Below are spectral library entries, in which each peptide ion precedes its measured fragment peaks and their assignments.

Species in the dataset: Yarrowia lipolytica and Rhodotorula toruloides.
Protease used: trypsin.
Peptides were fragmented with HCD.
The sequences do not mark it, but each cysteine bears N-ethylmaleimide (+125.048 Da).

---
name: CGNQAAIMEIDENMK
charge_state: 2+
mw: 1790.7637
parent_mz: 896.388
mz: [131.865, 134.809, 144.631, 153.991, 157.055, 178.328, 182.385, 201.070, 221.127, 243.106, 301.184, 400.129, 412.872, 521.237, 599.226, 636.268, 687.653, 771.879, 781.389, 878.388, 880.445, 992.762, 1009.428, 1122.517, 1193.553, 1264.594]
I: [11, 12, 14, 13, 13, 32, 13, 16, 33, 19, 26, 22, 18, 22, 27, 24, 16, 30, 23, 52, 23, 18, 100, 92, 91, 77]
ann: [null, null, null, null, null, null, null, "a1", null, null, null, "b3", null, "y4", "b5", "y5", null, null, null, "y7", null, null, "y8", "y9", "y10", "y11"]
Assignment confidence: very high

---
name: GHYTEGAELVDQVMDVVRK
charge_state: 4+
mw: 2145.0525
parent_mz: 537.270
mz: [110.071, 120.080, 129.065, 130.049, 133.060, 136.075, 147.112, 178.318, 185.164, 187.071, 195.087, 197.128, 201.086, 213.158, 215.101, 215.138, 227.066, 243.134, 244.092, 258.108, 285.620, 300.131, 303.213, 314.128, 323.135, 324.191, 327.137, 335.650, 336.146, 340.642, 343.160, 344.654, 345.160, 349.648, 354.222, 358.150, 374.211, 396.885, 402.282, 414.167, 423.175, 423.745, 434.579, 438.231, 439.215, 441.189, 442.229, 452.183, 456.245, 459.199, 466.231, 478.772, 479.265, 487.776, 501.351, 506.277, 519.273, 527.771, 545.290, 555.316, 567.275, 570.231, 585.815, 586.310, 587.251, 588.241, 594.824, 614.251, 616.378, 617.268, 619.324, 627.252, 645.263, 651.366, 666.344, 670.293, 680.276, 688.304, 698.290, 706.882, 715.888, 716.299, 716.405, 733.404, 747.419, 751.405, 770.905, 779.917, 817.349, 827.332, 845.343, 846.488, 930.435, 940.414, 943.466, 957.516, 958.429, 974.543, 1089.572, 1188.640]
I: [2, 1, 3, 5, 2, 3, 2, 5, 9, 2, 7, 4, 4, 5, 3, 4, 1, 4, 12, 3, 2, 2, 4, 2, 5, 2, 2, 3, 2, 4, 13, 4, 2, 6, 2, 7, 4, 4, 5, 2, 5, 3, 4, 2, 2, 3, 3, 1, 3, 6, 1, 5, 9, 16, 11, 1, 3, 3, 76, 2, 1, 5, 2, 3, 2, 10, 100, 1, 15, 2, 3, 8, 30, 66, 2, 2, 2, 7, 8, 28, 38, 31, 7, 2, 37, 3, 2, 5, 4, 7, 51, 21, 2, 2, 2, 2, 11, 6, 16, 3]
ann: ["H immonium", null, "internal GA", null, null, "Y immonium", "y1", null, "internal LV-CO", "internal EG", "b2", null, "internal AE", "internal LV", "internal VD", "internal EL-CO", null, "internal EL", "internal DQ", "internal EGA", "b5-H2O^2", null, "y2", "b6-H2O^2", "b6^2", null, null, null, null, null, "internal VDQ", null, null, "b7-H2O^2", null, "b3", "y6^2", "y10^3", "y3", "b8-H2O^2", "b8^2", "y7^2", "y11^3", null, null, "b4-H2O", "internal VDQV", null, "internal LVDQ", "b4", null, "y8-H2O^2", "y8-NH3^2", "y8^2", "y4", null, null, null, "y9^2", null, null, "b5-H2O", "y10-H2O^2", "y10-NH3^2", null, "b5", "y10^2", null, "y5", "a6", null, "b6-H2O", "b6", "y11^2", null, null, null, "a7", "b7-H2O", "y12-H2O^2", "y12^2", "b7", null, null, "y6", "y13^2", "y14-H2O^2", "y14^2", "a8", "b8-H2O", "b8", "y7", "a9", "b9-H2O", null, "y8-NH3", "b9", "y8", "y9", "y10"]
Assignment confidence: very high

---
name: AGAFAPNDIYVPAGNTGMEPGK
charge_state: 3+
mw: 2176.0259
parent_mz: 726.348
mz: [117.607, 117.615, 120.080, 129.065, 136.075, 141.101, 147.112, 155.081, 169.096, 178.315, 197.126, 200.102, 204.133, 212.102, 226.118, 271.140, 276.133, 301.186, 302.152, 309.119, 319.175, 327.128, 340.161, 344.155, 347.170, 373.187, 390.213, 398.164, 412.219, 418.208, 423.199, 429.208, 430.228, 440.212, 463.188, 480.220, 508.213, 511.250, 520.744, 521.240, 529.750, 530.346, 575.277, 579.276, 579.791, 603.276, 612.265, 615.131, 618.292, 627.287, 629.300, 638.252, 655.284, 656.267, 658.316, 674.333, 681.308, 698.325, 699.318, 702.346, 708.307, 709.298, 719.337, 729.349, 740.308, 741.289, 744.331, 755.366, 758.316, 773.380, 830.413, 833.389, 839.407, 840.398, 857.413, 873.390, 874.415, 880.922, 890.403, 892.428, 901.454, 931.413, 949.420, 955.443, 961.439, 972.470, 993.475, 1002.469, 1003.465, 1020.478, 1040.484, 1041.482, 1049.513, 1058.494, 1091.538, 1102.536, 1119.550, 1120.550, 1157.574, 1320.617]
I: [3, 2, 8, 3, 33, 7, 4, 3, 8, 4, 2, 6, 4, 3, 7, 5, 2, 34, 2, 3, 5, 11, 5, 2, 10, 3, 9, 4, 7, 15, 2, 2, 5, 9, 2, 3, 3, 5, 6, 9, 81, 2, 3, 4, 3, 10, 3, 2, 10, 4, 4, 3, 4, 4, 3, 6, 3, 16, 9, 11, 3, 6, 8, 2, 4, 10, 8, 2, 13, 4, 2, 5, 3, 6, 28, 5, 3, 3, 22, 3, 3, 2, 3, 4, 15, 2, 3, 5, 7, 30, 6, 11, 2, 100, 2, 3, 15, 16, 5, 4]
ann: [null, null, "F immonium", "b2", "Y immonium", "internal AP-CO", "y1", "internal PG", "internal AP", null, "internal VP", "b3", "y2", "internal PN", "internal PAG", null, "internal GAF", "y3", null, null, "a4", "internal PND", "internal PAGN", "internal AGNT", "b4", null, "a5", "internal APND", "y4-H2O", "b5", null, null, "y4", "internal PNDI", null, null, null, null, "y11-H2O^2", "y11-NH3^2", "y11^2", null, null, "y12^2", null, "internal PNDIY", null, null, "y6", null, "b7", null, null, null, null, null, null, null, null, "internal PNDIYV", null, null, "y7", null, null, null, "b8", null, null, null, null, "y8", "b9-H2O", "b9-NH3", "b9", null, null, null, "y9", null, null, null, null, null, "y10", null, null, "b10-H2O", null, "b10", "y11-H2O", null, null, "y11", null, null, "b11", "b11 iso1", "y12", "y13"]
Assignment confidence: very high

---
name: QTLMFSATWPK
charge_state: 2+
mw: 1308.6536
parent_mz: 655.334
mz: [110.069, 113.150, 120.080, 129.101, 130.086, 136.075, 140.069, 141.185, 147.111, 159.090, 161.590, 169.132, 178.313, 183.145, 184.107, 185.090, 195.076, 198.985, 201.123, 202.118, 212.102, 213.085, 217.136, 226.154, 229.117, 230.112, 244.140, 244.164, 245.909, 251.122, 252.702, 274.292, 280.164, 292.213, 308.159, 325.186, 326.171, 343.196, 363.201, 381.212, 418.709, 430.244, 456.227, 457.212, 474.234, 531.293, 575.265, 576.285, 602.328, 604.281, 624.316, 637.328, 645.846, 646.329, 663.236, 677.355, 689.362, 706.299, 712.427, 713.434, 804.413, 819.394, 836.430, 844.396, 862.417, 885.388, 967.471, 1030.491, 1048.493, 1080.555, 1181.601]
I: [1, 1, 4, 4, 2, 2, 2, 1, 4, 4, 1, 1, 7, 1, 5, 6, 2, 2, 4, 6, 10, 4, 2, 5, 2, 15, 2, 33, 2, 2, 2, 2, 5, 2, 10, 8, 8, 7, 2, 12, 2, 9, 4, 14, 2, 5, 3, 2, 6, 3, 2, 9, 5, 100, 2, 2, 40, 2, 3, 4, 2, 2, 61, 4, 7, 2, 35, 4, 5, 31, 9]
ann: [null, null, "F immonium", "y1-H2O", "y1-NH3", null, null, null, "y1", "W immonium", null, null, null, null, null, null, null, null, null, "a2", "b2-H2O", "b2-NH3", null, "y2-H2O", null, "b2", null, "y2", null, null, null, null, null, null, null, "b3-H2O", "b3-NH3", "b3", null, null, null, "y3", "b4-H2O", "b4-NH3", "b4", "y4", null, null, "y5", "b5-NH3", null, null, null, "precursor-H2O^2", null, null, "y6", null, null, null, null, "y7-NH3", "y7", null, "b8-H2O", null, "y8", null, "b9-H2O", "y9", "y10"]
Assignment confidence: very high

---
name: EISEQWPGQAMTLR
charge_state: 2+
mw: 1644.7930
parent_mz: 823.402
mz: [129.065, 156.723, 159.091, 175.118, 178.321, 189.086, 199.071, 215.138, 217.080, 234.107, 240.095, 243.134, 258.106, 267.115, 272.499, 287.148, 312.155, 315.144, 327.129, 330.166, 340.153, 345.139, 389.251, 423.186, 437.234, 441.197, 459.205, 475.239, 476.238, 520.292, 530.278, 531.217, 551.254, 569.248, 585.301, 587.267, 591.324, 660.262, 720.432, 728.319, 745.348, 755.336, 756.317, 773.344, 776.405, 855.447, 856.439, 873.460, 1016.510, 1059.540, 1126.534, 1143.574, 1170.553, 1187.599, 1316.636, 1351.564, 1403.673]
I: [1, 1, 2, 2, 5, 1, 3, 7, 6, 1, 1, 3, 2, 1, 1, 1, 4, 2, 3, 2, 1, 9, 3, 2, 2, 5, 2, 1, 1, 3, 3, 2, 1, 2, 2, 4, 3, 3, 1, 2, 2, 5, 1, 6, 4, 1, 2, 100, 2, 27, 1, 3, 2, 10, 3, 1, 7]
ann: [null, null, "W immonium", "y1", null, "internal SE-CO", "internal SE-H2O", "a2", "internal SE", null, "internal EQ-H2O", "b2", "internal EQ", null, null, "internal QW-CO", "b3-H2O", "internal QW", "internal SEQ-H2O", "b3", null, "internal SEQ", "y3", null, "y8^2", "b4-H2O", "b4", null, null, "y4", "y9^2", "internal SEQW", null, null, "y10-H2O^2", "b5", "y5", null, null, null, "a6", "b6-H2O", "b6-NH3", "b6", "y7", "y8-H2O", "y8-NH3", "y8", null, "y9", null, null, null, "y10", "y11", null, "y12"]
Assignment confidence: very high